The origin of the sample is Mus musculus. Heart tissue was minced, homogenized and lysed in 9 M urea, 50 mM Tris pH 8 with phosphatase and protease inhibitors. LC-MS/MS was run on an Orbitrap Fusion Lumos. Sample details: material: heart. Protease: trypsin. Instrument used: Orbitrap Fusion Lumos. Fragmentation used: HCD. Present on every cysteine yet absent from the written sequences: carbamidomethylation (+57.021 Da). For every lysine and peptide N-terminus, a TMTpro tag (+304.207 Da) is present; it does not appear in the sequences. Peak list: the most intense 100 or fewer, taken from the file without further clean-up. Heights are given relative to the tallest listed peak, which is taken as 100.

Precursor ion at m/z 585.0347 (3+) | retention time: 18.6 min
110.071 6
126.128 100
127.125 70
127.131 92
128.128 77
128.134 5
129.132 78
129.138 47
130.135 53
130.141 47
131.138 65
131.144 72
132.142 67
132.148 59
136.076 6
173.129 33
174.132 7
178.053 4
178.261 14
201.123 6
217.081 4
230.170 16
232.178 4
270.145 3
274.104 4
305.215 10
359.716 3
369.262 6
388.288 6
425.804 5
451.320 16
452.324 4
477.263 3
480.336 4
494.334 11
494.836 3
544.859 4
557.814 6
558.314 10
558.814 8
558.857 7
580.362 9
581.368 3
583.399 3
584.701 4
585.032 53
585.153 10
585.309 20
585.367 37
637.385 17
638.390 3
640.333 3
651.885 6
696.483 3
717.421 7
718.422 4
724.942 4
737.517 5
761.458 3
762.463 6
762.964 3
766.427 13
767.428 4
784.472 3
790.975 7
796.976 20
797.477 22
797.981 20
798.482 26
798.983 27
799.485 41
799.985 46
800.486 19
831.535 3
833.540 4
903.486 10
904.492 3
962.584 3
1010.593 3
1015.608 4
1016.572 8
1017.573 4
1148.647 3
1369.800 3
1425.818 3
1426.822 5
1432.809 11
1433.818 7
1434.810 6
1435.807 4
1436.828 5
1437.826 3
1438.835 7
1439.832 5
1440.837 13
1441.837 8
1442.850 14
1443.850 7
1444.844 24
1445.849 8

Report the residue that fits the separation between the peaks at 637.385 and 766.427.
With a residue mass of 129.043, glutamate (E) matches the gap of 129.042.

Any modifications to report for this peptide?
Negative.

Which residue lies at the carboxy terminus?
Residue: lysine (K).

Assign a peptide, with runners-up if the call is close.
KLHEGEK
Reliability: 0.99
Competing matches: -

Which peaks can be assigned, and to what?
110.071 [immonium H], 126.128 [reporter], 127.125 [reporter], 127.131 [reporter], 128.128 [reporter], 128.134 [reporter], 129.132 [reporter], 129.138 [reporter], 130.135 [reporter], 130.141 [reporter], 131.138 [reporter], 131.144 [reporter], 132.142 [reporter], 132.148 [reporter], 305.215 [intact tag], 369.262 [b_1^2+], 425.804 [b_2^2+], 451.320 [y_1], 452.324 [y_1 isotope], 494.334 [b_3^2+], 494.836 [b_3^2+ isotope], 558.857 [b_4^2+], 580.362 [y_2], 581.368 [y_2 isotope], 585.032 [precursor^3+], 585.367 [precursor^3+ isotope], 637.385 [y_3], 638.390 [y_3 isotope], 651.885 [b_6^2+], 737.517 [b_1], 766.427 [y_4], 767.428 [y_4 isotope], 903.486 [y_5], 904.492 [y_5 isotope], 1016.572 [y_6], 1017.573 [y_6 isotope]

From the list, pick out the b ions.
b1, b2, b3, b4 and b6.

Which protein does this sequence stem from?
Transmembrane protein 70, mitochondrial (Tmem70, Q921N7), residues 247 to 253.

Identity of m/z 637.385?
The m/z 637.385 peak is y_3, meaning the last 3 residues (GEK), charge 1+.

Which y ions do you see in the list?
y1, y2, y3, y4, y5 and y6.